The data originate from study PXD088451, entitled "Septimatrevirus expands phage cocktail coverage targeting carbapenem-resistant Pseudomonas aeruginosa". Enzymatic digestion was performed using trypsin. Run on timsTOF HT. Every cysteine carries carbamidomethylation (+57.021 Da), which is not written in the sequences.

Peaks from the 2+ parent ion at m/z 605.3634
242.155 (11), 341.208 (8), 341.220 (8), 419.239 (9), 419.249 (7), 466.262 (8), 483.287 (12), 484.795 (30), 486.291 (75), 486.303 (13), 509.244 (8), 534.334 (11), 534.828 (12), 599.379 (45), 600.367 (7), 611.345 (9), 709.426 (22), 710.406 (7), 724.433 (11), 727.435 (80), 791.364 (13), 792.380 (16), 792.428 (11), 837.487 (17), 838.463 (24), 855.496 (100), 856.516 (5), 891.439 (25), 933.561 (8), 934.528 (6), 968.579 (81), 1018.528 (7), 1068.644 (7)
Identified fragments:
y4	486.291
y5	599.379
y6	727.435
y7	855.496
y8	968.579
y8(2+)	484.795
y9(2+)	534.334
b5	483.287
b6	611.345
b7	724.433
y6-H2O	709.426
y6-NH3	710.406
y7-H2O	837.487
y7-NH3	838.463
y7-H2O(2+)	419.249
b5-NH3	466.262
internal VLQ	341.220
Candidate sequences:
  AAVLQQLPLEK - 99%
Theoretical neutral mass: 1208.7129 Da | Error: -0.5 ppm